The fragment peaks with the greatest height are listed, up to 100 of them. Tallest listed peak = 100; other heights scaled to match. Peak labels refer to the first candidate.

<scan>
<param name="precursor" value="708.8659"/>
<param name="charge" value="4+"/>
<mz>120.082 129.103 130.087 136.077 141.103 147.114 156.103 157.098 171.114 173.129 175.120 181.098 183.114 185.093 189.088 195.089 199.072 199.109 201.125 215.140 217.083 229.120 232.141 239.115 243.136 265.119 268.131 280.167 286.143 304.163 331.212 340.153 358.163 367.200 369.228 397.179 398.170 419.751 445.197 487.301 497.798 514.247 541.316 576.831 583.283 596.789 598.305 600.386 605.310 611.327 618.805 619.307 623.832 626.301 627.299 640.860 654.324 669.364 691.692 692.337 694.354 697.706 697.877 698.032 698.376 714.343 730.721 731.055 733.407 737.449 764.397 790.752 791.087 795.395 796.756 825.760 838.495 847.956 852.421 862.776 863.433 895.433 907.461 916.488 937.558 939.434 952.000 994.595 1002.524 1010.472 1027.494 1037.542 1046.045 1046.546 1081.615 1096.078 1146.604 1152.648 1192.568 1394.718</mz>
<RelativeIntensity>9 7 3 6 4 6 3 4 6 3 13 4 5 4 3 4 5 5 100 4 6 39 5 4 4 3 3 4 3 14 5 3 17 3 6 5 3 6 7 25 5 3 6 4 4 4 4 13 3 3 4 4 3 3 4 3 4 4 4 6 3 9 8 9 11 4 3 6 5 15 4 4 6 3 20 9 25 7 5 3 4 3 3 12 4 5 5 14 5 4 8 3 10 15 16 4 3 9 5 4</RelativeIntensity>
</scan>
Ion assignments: 129.10 GV-CO internal; 157.10 GV internal; 171.11 LG internal; 175.12 y1+; 181.10 PT-H2O internal; 185.09 SP internal; 189.09 ST internal; 199.07 ES-H2O internal; 199.11 PT internal; 201.13 a2+; 215.14 LE-CO internal; 217.08 ES internal; 229.12 b2+; 232.14 y2+; 239.12 HT internal; 243.14 LE internal; 268.13 SPT-H2O internal; 280.17 y8+++; 286.14 SPT internal; 331.21 y3+; 340.15 b3-H2O+; 358.16 b3+; 369.23 y7++; 419.75 y8++; 445.20 b4+; 487.30 y5+; 497.80 y10++; 541.32 y11++; 576.83 y12++; 600.39 y6+; 611.33 y21+++; 640.86 y14++; 669.36 y15++; 697.71 y24+++; 697.88 y16++; 698.38 y16++ M+1; 730.72 y25+++; 731.06 y25+++ M+1; 733.41 y17++; 737.45 y7+; 764.40 y26+++; 796.76 y27+++; 825.76 y28+++; 838.50 y8+; 847.96 y20++; 907.46 y21-H2O++; 916.49 y21++; 937.56 y9+; 939.43 b22-H2O++; 952.00 y22++; 994.60 y10+; 1002.52 y23++; 1037.54 y24-NH3++; 1046.05 y24++; 1046.55 y24++ M+1; 1081.62 y11+; 1152.65 y12+
Leading candidate: DLESPTVSTAHTGAAGGGAASGVTHLGVVGR - 0.99
Formula: C118H194N38O43
Monoisotopic mass: 2831.4162 Da
Mass error: +6.5 ppm
Stretches of unproven order: D1-L2, T12-A14, G18-A19, G27-V28

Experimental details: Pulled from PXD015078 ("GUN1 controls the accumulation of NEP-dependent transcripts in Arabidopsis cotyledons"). Organism of origin: Arabidopsis thaliana. Sample details: strain: Col-0; genotype: wild type; material: seedlings (cotyledons); treatment: lincomycin; time: 6 days after sowing; extract: soluble protein fraction. Digestion of the proteins employed trypsin. Run on Q Exactive.